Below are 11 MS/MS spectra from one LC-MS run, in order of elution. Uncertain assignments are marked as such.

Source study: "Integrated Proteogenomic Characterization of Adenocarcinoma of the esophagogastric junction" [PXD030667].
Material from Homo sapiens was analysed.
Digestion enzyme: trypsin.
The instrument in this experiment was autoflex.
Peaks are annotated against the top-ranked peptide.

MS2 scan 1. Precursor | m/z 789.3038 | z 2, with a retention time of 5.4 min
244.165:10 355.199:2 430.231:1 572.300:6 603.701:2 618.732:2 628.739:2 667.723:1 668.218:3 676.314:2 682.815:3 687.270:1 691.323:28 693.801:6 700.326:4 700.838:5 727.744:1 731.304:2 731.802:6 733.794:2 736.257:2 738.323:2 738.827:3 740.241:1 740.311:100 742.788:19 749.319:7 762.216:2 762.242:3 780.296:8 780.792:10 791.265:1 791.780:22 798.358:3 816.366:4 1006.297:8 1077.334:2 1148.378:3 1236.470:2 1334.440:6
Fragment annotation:
ion	m/z
y2 +PK	244.165
y4 +GE	430.231
y6 +AA	572.300
y8 +ED	816.366
b5	762.242
b7 +ED	1006.297
b8 +A	1077.334
b9 +A	1148.378
b11 +GE	1334.440
b11^2	667.723
y3-H2O	355.199
y8-H2O	798.358
b11-H3PO4	1236.470
b11-H3PO4^2	618.732
p-H3PO4^2	740.311
p-H2O^2	780.296
p-NH3^2	780.792
Match: RRS[Phospho]S[Phospho]DEDAAGEPK, probability 90%
Calculated mass: 1576.5920 Da; Bonds covered: 5 of 12; Protein's organism: Homo sapiens

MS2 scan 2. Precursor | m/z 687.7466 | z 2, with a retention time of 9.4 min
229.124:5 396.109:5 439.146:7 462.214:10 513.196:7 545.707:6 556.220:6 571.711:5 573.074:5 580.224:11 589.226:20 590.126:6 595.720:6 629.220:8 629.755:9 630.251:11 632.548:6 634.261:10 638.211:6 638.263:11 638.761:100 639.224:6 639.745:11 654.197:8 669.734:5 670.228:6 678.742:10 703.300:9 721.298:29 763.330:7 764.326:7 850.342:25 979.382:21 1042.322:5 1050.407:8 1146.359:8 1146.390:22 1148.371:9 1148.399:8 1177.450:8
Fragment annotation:
ion	m/z
y4	462.214
y6 +GD	634.261
y7 +S	721.298
y8 +E	850.342
y9 +E	979.382
y10 +S[Phospho]	1146.390
y11^2 +E	638.211
b3 +VES[Phospho]	396.109
b5 +EE	654.197
b9	1042.322
y7-H2O	703.300
y11-H3PO4	1177.450
y11-H3PO4^2	589.226
y11-H2O^2	629.220
b5-H3PO4	556.220
p-H3PO4^2	638.761
p-H2O^2	678.742
Match: VES[Phospho]EESGDEEGK, probability 99%
Calculated mass: 1373.4872 Da; Bonds covered: 8 of 11; Protein's organism: Homo sapiens

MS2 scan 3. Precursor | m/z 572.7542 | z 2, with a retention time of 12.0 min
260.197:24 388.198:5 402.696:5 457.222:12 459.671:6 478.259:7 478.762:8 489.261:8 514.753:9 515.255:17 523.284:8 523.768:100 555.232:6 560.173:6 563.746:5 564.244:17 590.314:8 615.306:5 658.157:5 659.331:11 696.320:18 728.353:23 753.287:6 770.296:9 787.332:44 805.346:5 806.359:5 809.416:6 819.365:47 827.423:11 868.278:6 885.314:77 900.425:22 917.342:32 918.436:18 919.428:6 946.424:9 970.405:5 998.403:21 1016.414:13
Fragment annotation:
ion	m/z
y2 +LK	260.197
y4 +ND	489.261
y5 +T	590.314
y7 +C[Carbamidomethyl]S[Phospho]	917.342
y8 +V	1016.414
b3 +KVC[Carbamidomethyl]	388.198
b6 +S[Phospho]TN	770.296
b7 +D	885.314
b8 +L	998.403
y6-H3PO4	659.331
y7-H3PO4	819.365
y8-H3PO4	918.436
b4-H3PO4	457.222
b7-H3PO4	787.332
b7-NH3	868.278
b8-H3PO4	900.425
a8	970.405
p-H3PO4^2	523.768
p-H2O^2	563.746
p-NH3^2	564.244
Match: KVC[Carbamidomethyl]S[Phospho]TNDLK, probability 98%
Calculated mass: 1143.4995 Da; Bonds covered: 8 of 8; Protein's organism: Homo sapiens

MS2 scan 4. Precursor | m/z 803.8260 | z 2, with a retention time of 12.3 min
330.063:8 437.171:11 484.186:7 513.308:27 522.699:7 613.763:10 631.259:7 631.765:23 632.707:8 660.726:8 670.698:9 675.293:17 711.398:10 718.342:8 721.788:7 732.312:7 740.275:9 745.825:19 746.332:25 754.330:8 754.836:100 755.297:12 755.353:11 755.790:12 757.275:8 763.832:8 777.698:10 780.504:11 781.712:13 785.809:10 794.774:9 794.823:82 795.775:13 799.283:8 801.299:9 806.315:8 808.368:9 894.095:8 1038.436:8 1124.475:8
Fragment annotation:
ion	m/z
y4	513.308
y6 +QS[Phospho]	808.368
y9 +SND	1124.475
y10^2 +H	631.259
b7	799.283
p-H3PO4^2	754.836
p-H2O^2	794.823
Match: EESHSNDQS[Phospho]PQIR, probability 90%
Calculated mass: 1605.6420 Da; Bonds covered: 4 of 12; Protein's organism: Homo sapiens

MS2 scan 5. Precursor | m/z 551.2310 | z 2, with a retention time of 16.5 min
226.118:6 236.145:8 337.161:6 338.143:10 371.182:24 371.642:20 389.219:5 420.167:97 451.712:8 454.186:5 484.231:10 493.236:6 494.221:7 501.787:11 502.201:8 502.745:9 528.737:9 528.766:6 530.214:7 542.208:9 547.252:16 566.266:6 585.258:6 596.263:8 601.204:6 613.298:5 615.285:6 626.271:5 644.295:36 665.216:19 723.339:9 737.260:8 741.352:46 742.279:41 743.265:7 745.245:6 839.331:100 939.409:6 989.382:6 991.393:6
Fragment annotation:
ion	m/z
y6	742.279
y6^2	371.642
y7 +P	839.331
y7^2	420.167
y5-H3PO4	547.252
y6-H3PO4	644.295
y7-H3PO4	741.352
y7-H3PO4^2	371.182
b6-H3PO4	613.298
internal PPSS[Phospho]TD	665.216
Match: YVPPSS[Phospho]TDR, probability 45% / YVPPSST[Phospho]DR, probability 30% / YVPPS[Phospho]STDR, probability 25%
Protein's organism: Homo sapiens

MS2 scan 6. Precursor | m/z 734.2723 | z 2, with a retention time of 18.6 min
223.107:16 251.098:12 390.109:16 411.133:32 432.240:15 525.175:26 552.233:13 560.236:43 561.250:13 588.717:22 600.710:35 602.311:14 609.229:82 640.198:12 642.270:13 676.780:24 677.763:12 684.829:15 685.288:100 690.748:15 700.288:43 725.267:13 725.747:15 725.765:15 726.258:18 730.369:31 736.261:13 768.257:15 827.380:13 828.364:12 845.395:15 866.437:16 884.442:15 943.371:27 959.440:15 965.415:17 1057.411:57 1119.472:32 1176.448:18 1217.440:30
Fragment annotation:
ion	m/z
y4	432.240
y6 +S[Phospho]T	700.288
y7 +Q	828.364
y8 +D	943.371
y9 +N	1057.411
y10 +C[Carbamidomethyl]	1217.440
y10^2	609.229
y11^2 +Y	690.748
b2 +SY	251.098
b3 +C[Carbamidomethyl]	411.133
b4 +N	525.175
b5 +D	640.198
b6 +Q	768.257
y6-H3PO4	602.311
y7-H3PO4	730.369
y8-H3PO4	845.395
y9-H3PO4	959.440
y10-H3PO4	1119.472
y10-H3PO4^2	560.236
y10-NH3^2	600.710
a2	223.107
p-H3PO4^2	685.288
p-H2O^2	725.267
p-NH3^2	725.765
internal C[Carbamidomethyl]ND	390.109
Match: SYC[Carbamidomethyl]NDQS[Phospho]TGDIK, probability 65% / SYC[Carbamidomethyl]NDQST[Phospho]GDIK, probability 30%
Protein's organism: Homo sapiens

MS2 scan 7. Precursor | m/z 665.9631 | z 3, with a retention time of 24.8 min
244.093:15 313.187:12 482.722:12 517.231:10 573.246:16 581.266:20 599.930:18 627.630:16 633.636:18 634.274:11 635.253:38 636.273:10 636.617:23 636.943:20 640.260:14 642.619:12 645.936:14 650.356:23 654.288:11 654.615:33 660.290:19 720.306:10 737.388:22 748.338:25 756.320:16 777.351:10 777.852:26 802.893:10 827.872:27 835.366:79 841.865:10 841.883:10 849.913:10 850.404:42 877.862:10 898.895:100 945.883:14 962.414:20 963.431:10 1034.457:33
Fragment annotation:
ion	m/z
y5	635.253
y6 +L	748.338
y7 +S	835.366
y8 +Q	963.431
y9 +A	1034.457
y13^2	777.351
y14^2 +E	841.883
y15^2 +N	898.895
b8	962.414
b9^2 +A	517.231
b10^2 +Q	581.266
y3-H3PO4	313.187
y6-H3PO4	650.356
y7-H3PO4	737.388
y10-H2O^2	573.246
y15-H3PO4^2	849.913
b15-H3PO4^2	827.872
p-NH3^3	660.290
internal NE	244.093
Match: AQNEFKDEAQSLSHS[Phospho]PK, probability 98%
Calculated mass: 1994.8735 Da; Bonds covered: 8 of 16; Protein's organism: Homo sapiens

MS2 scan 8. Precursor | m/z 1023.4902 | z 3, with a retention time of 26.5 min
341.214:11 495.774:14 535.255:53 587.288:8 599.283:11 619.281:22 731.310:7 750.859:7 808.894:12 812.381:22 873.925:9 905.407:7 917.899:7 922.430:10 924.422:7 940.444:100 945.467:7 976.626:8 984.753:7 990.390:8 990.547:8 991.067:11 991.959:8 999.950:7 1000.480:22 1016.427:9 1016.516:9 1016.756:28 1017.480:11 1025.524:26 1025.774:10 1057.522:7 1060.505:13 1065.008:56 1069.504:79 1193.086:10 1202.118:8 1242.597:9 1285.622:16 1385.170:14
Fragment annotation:
ion	m/z
y3 +PPK	341.214
y5 +PT[Phospho]	619.281
y9	1069.504
y9^2	535.255
y10^2 +Q	599.283
y18^2	1065.008
b9	812.381
b10 +Q	940.444
b10-H2O	922.430
p-H2O^3	1017.480
Match: GSGVAQSPQQPPPQQQQQQPPQQPT[Phospho]PPK, probability 90%
Calculated mass: 3067.4513 Da; Bonds covered: 6 of 27; Protein's organism: Homo sapiens

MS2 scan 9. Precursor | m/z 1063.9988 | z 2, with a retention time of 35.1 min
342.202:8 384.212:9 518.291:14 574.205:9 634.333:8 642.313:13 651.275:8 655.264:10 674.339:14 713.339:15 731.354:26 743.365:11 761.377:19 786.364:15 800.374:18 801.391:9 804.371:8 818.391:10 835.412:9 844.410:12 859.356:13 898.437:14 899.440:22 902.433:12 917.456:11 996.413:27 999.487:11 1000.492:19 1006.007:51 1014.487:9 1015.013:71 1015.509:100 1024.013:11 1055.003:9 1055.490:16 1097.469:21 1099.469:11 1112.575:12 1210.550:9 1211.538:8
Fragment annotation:
ion	m/z
y5	518.291
y8 +SSS[Phospho]	859.356
y9 +H	996.413
y10 +T	1097.469
y11 +L	1210.550
b3 +LID	342.202
b8	731.354
b9 +S	818.391
b10 +V	917.456
y7-H3PO4	674.339
y8-H3PO4	761.377
y9-H3PO4	898.437
y10-H3PO4	999.487
y11-H3PO4	1112.575
y18-H3PO4^2	844.410
b7-H2O	642.313
b8-H2O	713.339
b9-H2O	800.374
b10-H2O	899.440
p-H3PO4^2	1015.013
p-H2O^2	1055.003
p-NH3^2	1055.490
p-H3PO4^2 M+1	1015.509
Match: LIDSSGSASVLTHSSS[Phospho]GNSLK, probability 55% / LIDSSGSASVLTHSSSGNS[Phospho]LK, probability 15% / LIDSSGSASVLTHSS[Phospho]SGNSLK, probability 10% / LIDSSGSASVLTHS[Phospho]SSGNSLK, probability 10%
Protein's organism: Homo sapiens

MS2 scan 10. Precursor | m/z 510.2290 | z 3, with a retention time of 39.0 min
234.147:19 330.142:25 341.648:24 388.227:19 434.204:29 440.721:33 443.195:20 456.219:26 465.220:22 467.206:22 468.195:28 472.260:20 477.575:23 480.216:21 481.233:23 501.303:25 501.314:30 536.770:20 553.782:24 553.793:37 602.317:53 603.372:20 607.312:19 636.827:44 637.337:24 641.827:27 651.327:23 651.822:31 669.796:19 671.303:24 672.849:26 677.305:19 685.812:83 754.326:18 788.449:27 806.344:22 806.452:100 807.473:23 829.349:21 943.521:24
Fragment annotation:
ion	m/z
y3 +VNR	388.227
y4 +I	501.314
y7 +GFT	806.452
y8 +H	943.521
y8^2	472.260
y9^2 +Y	553.793
y10^2 +P	602.317
y11^2 +S[Phospho]	685.812
y7-H2O	788.449
y11-H3PO4^2	636.827
y11-NH3^2	677.305
b7-H3PO4^2	341.648
p-H3PO4^3	477.575
Match: SAS[Phospho]PYHGFTIVNR, probability 99%
Calculated mass: 1527.6871 Da; Bonds covered: 7 of 12; Protein's organism: Homo sapiens

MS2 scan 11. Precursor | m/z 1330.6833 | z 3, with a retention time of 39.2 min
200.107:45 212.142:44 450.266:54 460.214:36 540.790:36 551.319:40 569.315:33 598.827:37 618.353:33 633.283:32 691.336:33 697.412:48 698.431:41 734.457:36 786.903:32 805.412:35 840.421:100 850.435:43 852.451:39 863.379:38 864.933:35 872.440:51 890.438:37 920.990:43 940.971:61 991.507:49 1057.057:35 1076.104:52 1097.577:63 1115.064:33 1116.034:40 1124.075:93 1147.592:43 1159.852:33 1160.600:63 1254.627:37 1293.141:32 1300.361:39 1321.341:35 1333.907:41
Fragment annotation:
ion	m/z
y7	850.435
y13^2	691.336
y17^2	890.438
y18^2 +T	940.971
y22^2	1124.075
b7	697.412
b11	1097.577
b18^2	872.440
b19^2 +P	920.990
y12-H3PO4^2	598.827
y22-H2O^2	1115.064
b2-H2O	212.142
b11-NH3^2	540.790
b24-H2O^2	1147.592
Match: TKPLASVTNANTSSTQAAPVAVTTPTVSSGQATPTS[Phospho]PIKK, probability 50%